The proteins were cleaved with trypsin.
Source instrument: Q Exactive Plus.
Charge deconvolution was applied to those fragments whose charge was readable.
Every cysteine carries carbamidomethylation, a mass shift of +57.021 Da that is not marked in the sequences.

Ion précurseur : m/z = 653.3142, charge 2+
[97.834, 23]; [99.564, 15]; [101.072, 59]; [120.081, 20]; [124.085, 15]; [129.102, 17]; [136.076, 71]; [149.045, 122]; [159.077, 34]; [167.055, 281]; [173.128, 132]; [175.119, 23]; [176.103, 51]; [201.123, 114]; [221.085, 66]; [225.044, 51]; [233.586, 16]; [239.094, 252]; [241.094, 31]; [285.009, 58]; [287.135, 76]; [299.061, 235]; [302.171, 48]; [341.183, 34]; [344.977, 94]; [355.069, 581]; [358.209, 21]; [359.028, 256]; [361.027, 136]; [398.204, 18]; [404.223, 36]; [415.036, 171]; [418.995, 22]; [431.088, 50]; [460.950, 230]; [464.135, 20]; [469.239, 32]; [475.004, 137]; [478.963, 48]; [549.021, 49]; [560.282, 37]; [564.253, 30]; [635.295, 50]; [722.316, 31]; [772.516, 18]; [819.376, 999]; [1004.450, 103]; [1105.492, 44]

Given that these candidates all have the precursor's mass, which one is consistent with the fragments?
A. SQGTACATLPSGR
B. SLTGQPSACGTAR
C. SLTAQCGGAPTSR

B, SLTGQPSACGTAR. The matched b and y ions number 1 for A, 10 for B and 5 for C.

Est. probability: 99%
Peak identities: imm(Q) = 101.072; a_2 = 173.128; y_1 = 175.119; b_2 = 201.123; internal TGQ = 287.135; b_3 = 302.171; b_4-H2O = 341.183; y_4 = 404.223; b_5-H2O = 469.239; y_5 = 564.253; y_6 = 635.295; y_7 = 722.316; y_8 = 819.376; y_10 = 1004.450; y_11 = 1105.492